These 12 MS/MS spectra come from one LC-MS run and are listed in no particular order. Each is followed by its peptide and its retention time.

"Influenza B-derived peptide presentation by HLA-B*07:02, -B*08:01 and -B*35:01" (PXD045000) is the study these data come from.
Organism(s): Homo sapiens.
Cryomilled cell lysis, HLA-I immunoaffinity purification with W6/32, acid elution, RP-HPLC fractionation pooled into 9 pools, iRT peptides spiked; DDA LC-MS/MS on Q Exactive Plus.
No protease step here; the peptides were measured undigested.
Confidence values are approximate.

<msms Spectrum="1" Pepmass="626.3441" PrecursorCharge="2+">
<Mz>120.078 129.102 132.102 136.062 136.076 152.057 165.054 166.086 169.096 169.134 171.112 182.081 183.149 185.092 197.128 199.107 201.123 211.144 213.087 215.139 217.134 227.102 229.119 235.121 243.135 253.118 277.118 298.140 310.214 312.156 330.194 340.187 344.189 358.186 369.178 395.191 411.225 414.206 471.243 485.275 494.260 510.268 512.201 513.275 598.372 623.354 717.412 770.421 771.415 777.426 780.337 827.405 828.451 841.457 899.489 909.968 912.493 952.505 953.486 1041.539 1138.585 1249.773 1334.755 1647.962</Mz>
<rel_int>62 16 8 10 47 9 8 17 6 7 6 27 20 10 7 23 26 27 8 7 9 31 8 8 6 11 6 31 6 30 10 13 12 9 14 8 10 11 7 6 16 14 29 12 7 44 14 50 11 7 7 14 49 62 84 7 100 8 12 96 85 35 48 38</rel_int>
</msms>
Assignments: Y immonium = 136.08; y1 = 182.08; a2 = 183.15; internal-PE-CO = 199.11; b2 = 211.14; internal-PE = 227.10; internal-PEA = 298.14; b3 = 340.19; internal-PEAA = 369.18; b4 = 411.23; b9^2 = 485.28; y4 = 510.27; y5 = 623.35; y6 = 770.42; y7 = 841.46; y8 = 912.49; y9 = 1041.54; y10 = 1138.59
Ranked matches:
* LPEAAFLARTY | 99%
Eluted at 55.9 min

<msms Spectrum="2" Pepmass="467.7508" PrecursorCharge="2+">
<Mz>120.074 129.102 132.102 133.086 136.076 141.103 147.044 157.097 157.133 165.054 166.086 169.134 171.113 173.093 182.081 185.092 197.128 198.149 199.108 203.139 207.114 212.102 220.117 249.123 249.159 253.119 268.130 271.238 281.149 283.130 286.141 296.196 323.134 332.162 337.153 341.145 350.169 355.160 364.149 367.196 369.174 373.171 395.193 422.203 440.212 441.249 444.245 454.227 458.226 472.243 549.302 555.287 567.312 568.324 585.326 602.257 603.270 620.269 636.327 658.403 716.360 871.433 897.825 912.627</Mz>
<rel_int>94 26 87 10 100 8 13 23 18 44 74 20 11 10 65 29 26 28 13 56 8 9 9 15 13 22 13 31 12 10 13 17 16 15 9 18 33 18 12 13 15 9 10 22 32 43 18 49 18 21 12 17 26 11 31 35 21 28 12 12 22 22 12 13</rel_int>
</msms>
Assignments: a2 = 157.10; y1 = 166.09; b2 = 185.09; y2 = 253.12; b3-H2O = 268.13; b3 = 286.14; y3-H2O = 332.16; y3 = 350.17; b4-H2O = 355.16; b4 = 373.17; a5 = 444.25; b5-H2O = 454.23; b5 = 472.24; b6-H2O = 567.31; b6 = 585.33
Ranked matches:
* SPTSVLPSF | 99%
Eluted at 64.8 min

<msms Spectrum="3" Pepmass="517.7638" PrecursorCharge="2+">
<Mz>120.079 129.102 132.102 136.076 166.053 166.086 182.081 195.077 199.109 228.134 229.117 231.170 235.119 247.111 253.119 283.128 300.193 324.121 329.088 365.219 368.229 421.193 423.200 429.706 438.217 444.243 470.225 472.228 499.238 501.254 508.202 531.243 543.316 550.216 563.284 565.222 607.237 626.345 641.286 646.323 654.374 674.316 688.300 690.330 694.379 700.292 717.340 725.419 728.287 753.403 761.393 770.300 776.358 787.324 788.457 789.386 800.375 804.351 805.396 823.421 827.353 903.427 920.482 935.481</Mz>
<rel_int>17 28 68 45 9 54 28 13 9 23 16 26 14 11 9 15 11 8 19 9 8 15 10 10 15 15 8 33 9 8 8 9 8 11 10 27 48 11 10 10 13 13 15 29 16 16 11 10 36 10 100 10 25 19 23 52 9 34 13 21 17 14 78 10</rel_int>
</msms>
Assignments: y1 = 132.10; Y immonium = 136.08; b2-NH3 = 195.08; y2 = 231.17; b3-NH3 = 324.12; internal-PEDK = 470.23; b6 = 641.29; y6 = 694.38; a7 = 776.36; b7-NH3 = 787.32; b7 = 804.35; y7 = 823.42; b8 = 903.43; y8 = 920.48
Ranked matches:
* NPEDKGYVL | 99%
Eluted at 36.4 min

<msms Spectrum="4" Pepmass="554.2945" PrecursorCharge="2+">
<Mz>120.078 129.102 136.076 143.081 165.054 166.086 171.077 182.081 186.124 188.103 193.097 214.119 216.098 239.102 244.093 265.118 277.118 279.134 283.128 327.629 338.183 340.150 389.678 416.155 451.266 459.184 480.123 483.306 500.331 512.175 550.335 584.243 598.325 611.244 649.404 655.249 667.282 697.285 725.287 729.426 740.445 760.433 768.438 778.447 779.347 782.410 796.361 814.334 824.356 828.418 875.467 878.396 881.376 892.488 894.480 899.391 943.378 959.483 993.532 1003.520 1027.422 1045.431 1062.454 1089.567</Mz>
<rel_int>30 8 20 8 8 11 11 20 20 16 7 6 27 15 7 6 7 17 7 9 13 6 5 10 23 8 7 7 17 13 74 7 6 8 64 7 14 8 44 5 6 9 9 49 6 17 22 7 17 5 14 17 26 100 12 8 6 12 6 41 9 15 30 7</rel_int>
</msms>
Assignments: Y immonium = 136.08; y1 = 182.08; a2 = 188.10; b2 = 216.10; internal-NE = 244.09; y2 = 338.18; y3 = 451.27; b4 = 459.18; y4 = 550.34; y5 = 649.40; y6-H2O = 760.43; y6 = 778.45; y7-NH3 = 875.47; y7 = 892.49; y8 = 993.53
Ranked matches:
* NTNEVVIRY | 99%
Looks chimeric with: HYDPATEEF, charge 2, m/z 554.74; its peaks: y1 = 166.09; b3 = 416.16; b5 = 584.24; b7 = 814.33; b8 = 943.38
Eluted at 38.6 min

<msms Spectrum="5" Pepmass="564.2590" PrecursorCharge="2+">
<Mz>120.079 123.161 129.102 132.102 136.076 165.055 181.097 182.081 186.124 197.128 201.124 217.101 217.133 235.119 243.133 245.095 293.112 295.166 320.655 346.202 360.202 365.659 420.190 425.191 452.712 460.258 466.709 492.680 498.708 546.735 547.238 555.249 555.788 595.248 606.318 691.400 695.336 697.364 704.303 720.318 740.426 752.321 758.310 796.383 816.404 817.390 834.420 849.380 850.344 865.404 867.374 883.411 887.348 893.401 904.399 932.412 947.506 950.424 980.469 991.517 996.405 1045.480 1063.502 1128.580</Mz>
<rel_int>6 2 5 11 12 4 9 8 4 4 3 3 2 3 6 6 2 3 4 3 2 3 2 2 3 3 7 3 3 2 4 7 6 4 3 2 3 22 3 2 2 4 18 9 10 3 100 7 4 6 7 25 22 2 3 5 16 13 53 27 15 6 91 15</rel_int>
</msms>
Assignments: y1 = 132.10; Y immonium = 136.08; b2-CH4SO = 181.10; a2 = 217.10; y2-H2O = 243.13; b2 = 245.10; b8^2 = 498.71; prec-H2O^2 = 555.25; y5 = 695.34; b6 = 704.30; y6 = 796.38; b7-NH3 = 850.34; y7-H2O = 865.40; b7 = 867.37; y7 = 883.41; b8-CH4SO = 932.41; y8 = 980.47; b8 = 996.41
Ranked matches:
* M(+15.99)PSTRDYEI | 99%
Eluted at 32.6 min

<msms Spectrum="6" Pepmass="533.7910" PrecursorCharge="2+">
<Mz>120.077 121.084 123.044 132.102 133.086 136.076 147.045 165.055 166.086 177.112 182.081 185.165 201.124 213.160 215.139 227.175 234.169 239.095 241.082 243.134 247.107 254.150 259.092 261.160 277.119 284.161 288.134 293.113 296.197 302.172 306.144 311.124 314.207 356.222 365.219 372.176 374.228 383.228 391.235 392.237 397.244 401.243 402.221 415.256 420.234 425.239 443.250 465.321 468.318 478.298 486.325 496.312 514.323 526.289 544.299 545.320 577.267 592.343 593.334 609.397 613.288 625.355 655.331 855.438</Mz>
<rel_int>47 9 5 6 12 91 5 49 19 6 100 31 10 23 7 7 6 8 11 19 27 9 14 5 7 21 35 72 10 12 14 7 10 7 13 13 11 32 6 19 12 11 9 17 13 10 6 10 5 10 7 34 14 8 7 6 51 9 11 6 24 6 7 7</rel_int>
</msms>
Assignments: Y immonium = 136.08; y1 = 182.08; a2 = 185.17; b2 = 213.16; internal-TSI-H2O = 284.16; y2-H2O = 293.11; b3-H2O = 296.20; internal-TSI = 302.17; y2 = 311.12; b3 = 314.21; internal-LEE = 372.18; b4-H2O = 383.23; b4 = 401.24; internal-TSIL = 415.26; internal-SILE = 443.25; a5 = 486.33; b5-H2O = 496.31; b5 = 514.32; b6-H2O = 609.40
Ranked matches:
* IVTSILEEY | 99%
Eluted at 66.2 min

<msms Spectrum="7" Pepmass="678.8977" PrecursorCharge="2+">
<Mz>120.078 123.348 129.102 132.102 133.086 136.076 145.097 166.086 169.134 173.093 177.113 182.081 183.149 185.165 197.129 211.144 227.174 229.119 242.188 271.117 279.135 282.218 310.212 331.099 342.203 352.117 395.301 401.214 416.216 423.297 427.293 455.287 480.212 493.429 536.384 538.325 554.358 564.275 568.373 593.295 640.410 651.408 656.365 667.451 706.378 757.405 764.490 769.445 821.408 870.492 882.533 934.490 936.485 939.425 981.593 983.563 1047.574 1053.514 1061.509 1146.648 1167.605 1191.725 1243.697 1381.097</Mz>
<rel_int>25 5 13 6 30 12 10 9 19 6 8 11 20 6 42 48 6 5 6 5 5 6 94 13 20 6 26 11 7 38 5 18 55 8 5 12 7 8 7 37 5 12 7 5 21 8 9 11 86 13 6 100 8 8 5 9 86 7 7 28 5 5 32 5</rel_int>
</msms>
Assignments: internal-PV-CO = 169.13; a2 = 183.15; internal-PV = 197.13; b2 = 211.14; internal-IL = 227.17; internal-LD = 229.12; internal-IK = 242.19; a3 = 282.22; b3 = 310.21; internal-ILD = 342.20; y3 = 352.12; a4 = 395.30; y4-CH4SO = 416.22; b4 = 423.30; internal-ILDI = 455.29; y4 = 480.21; b5 = 536.38; internal-PVILD = 538.33; y5 = 593.30; b6 = 651.41; y6 = 706.38; y7-CH4SO = 757.41; b7 = 764.49; y7 = 821.41; y8-CH4SO = 870.49; y8 = 934.49; y9 = 1047.57; y10 = 1146.65; b11 = 1191.73; y11 = 1243.70
Ranked matches:
* LPVILDIIKGEM(+15.99) | 99%
Eluted at 73.9 min

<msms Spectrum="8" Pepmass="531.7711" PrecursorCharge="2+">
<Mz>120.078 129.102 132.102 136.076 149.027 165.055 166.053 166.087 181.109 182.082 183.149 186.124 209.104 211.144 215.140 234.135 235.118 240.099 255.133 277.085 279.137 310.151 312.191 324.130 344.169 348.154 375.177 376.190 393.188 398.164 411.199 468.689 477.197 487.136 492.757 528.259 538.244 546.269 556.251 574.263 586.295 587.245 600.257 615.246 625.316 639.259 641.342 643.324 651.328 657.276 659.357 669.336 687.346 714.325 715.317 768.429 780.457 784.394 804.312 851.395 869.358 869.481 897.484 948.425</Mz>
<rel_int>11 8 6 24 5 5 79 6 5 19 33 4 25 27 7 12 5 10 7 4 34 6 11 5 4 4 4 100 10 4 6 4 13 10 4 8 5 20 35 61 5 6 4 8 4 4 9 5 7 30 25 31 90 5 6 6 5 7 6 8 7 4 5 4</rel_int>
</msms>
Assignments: Y immonium = 136.08; y1 = 166.05; a2 = 181.11; internal-IP-CO = 183.15; b2 = 209.10; internal-IP = 211.14; y2-CH4SO = 215.14; y2 = 279.14; b3 = 310.15; y3-CH4SO = 312.19; y3 = 376.19; b4-H2O = 393.19; b4 = 411.20; a5 = 546.27; b5-H2O = 556.25; b5 = 574.26; b6-H2O = 669.34; b6 = 687.35; b7 = 784.39; b8 = 897.48
Ranked matches:
* HATTYIPLM(+15.99) | 99%
Eluted at 42.2 min

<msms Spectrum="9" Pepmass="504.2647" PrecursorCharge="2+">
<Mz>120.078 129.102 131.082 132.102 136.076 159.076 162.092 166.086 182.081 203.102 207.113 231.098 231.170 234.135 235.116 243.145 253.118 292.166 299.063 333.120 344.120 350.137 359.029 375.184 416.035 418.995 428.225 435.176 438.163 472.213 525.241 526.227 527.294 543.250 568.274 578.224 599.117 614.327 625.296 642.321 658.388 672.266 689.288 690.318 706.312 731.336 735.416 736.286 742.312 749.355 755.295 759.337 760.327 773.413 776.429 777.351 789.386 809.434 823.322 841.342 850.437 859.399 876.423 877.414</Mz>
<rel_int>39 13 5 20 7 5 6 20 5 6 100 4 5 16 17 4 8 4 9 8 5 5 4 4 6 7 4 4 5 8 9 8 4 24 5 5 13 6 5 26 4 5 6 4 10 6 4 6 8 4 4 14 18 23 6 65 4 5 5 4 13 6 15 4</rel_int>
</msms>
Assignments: F immonium = 120.08; y1 = 132.10; a2 = 207.11; y2 = 231.17; internal-NK = 243.15; internal-DNN = 344.12; b3 = 350.14; internal-NNKA = 428.23; internal-DNNK = 472.21; b5 = 578.22; y6 = 658.39; b6-NH3 = 689.29; b6 = 706.31; a7 = 749.36; b7-H2O = 759.34; b7-NH3 = 760.33; y7 = 773.41; b7 = 777.35; b8-NH3 = 859.40; b8 = 876.42
Ranked matches:
* SFDNNKAVL | 99%
Eluted at 34.8 min

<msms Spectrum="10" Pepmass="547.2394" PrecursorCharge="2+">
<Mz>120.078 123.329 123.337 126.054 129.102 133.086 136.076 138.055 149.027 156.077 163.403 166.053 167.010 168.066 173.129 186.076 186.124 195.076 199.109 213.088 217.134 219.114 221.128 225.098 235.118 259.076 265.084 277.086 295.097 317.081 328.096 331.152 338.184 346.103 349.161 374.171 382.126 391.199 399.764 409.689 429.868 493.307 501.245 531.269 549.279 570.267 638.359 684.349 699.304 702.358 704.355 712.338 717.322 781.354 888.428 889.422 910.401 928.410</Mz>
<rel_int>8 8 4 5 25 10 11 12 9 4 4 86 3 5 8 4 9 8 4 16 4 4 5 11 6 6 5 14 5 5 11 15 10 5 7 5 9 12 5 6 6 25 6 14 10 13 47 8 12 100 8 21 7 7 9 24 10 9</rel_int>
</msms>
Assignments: Y immonium = 136.08; y1 = 166.05; b2-NH3 = 195.08; y2-H2O = 277.09; y2 = 295.10; b3-H2O = 331.15; internal-HSI = 338.18; b3 = 349.16; y3 = 382.13; internal-HSIY = 501.25; b5-H2O = 531.27; b5 = 549.28; a6 = 684.35; b6 = 712.34; b7-H2O = 781.35; b8-H2O = 910.40; b8 = 928.41
Ranked matches:
* NPHSIYSEM(+15.99) | 99%
Eluted at 25.2 min

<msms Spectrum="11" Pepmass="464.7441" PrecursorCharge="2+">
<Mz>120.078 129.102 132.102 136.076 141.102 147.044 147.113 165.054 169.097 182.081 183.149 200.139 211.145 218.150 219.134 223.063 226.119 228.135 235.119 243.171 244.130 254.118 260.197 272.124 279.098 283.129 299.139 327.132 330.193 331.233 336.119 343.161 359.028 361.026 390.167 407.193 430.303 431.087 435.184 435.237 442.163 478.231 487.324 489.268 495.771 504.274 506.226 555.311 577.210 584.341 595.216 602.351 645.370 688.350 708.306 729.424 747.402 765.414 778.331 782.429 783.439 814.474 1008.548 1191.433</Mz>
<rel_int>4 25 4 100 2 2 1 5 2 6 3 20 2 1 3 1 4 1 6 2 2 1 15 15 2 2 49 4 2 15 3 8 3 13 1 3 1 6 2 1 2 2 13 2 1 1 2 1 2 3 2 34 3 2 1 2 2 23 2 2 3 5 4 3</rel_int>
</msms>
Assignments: y1 = 132.10; Y immonium = 136.08; internal-AK = 200.14; internal-GVA = 228.14; y2-NH3 = 243.17; y2 = 260.20; internal-DGV = 272.12; internal-YD = 279.10; a2 = 299.14; b2 = 327.13; y3 = 331.23; internal-YDG = 336.12; internal-DGVA = 343.16; y4 = 430.30; internal-YDGV = 435.18; b3 = 442.16; y5 = 487.32; y6-H2O = 584.34; y6 = 602.35; y7-H2O = 747.40; y7 = 765.41
Ranked matches:
* YYDGVAKI | 99%
Eluted at 37.4 min

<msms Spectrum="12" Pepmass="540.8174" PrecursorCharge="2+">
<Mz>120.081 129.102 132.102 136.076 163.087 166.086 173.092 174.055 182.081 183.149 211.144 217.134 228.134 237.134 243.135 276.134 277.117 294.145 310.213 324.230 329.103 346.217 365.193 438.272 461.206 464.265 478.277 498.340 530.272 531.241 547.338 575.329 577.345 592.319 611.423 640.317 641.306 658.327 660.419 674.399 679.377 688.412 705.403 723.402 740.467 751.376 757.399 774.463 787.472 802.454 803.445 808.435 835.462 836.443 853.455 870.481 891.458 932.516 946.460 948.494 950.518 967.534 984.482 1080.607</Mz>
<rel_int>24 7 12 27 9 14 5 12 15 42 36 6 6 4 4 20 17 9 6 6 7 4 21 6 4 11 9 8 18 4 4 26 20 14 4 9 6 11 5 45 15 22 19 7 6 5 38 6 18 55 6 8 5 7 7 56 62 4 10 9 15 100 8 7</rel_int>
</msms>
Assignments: F immonium = 120.08; y1 = 166.09; a2 = 183.15; b2 = 211.14; internal-VQ = 228.13; internal-HV = 237.13; y2-H2O = 276.13; y2-NH3 = 277.12; y2 = 294.15; internal-PLV = 310.21; b3 = 324.23; internal-VQH = 365.19; internal-PLVQ = 438.27; internal-VQHV = 464.27; internal-LVQH = 478.28; y4 = 530.27; internal-PLVQH = 575.33; y5-NH3 = 641.31; y5 = 658.33; a6 = 660.42; internal-PLVQHV = 674.40; b6 = 688.41; y6 = 757.40; y7-NH3 = 853.46; y7 = 870.48; y8-NH3 = 950.52; y8 = 967.53
Ranked matches:
* LPLVQHVQF | 99%
Eluted at 53.2 min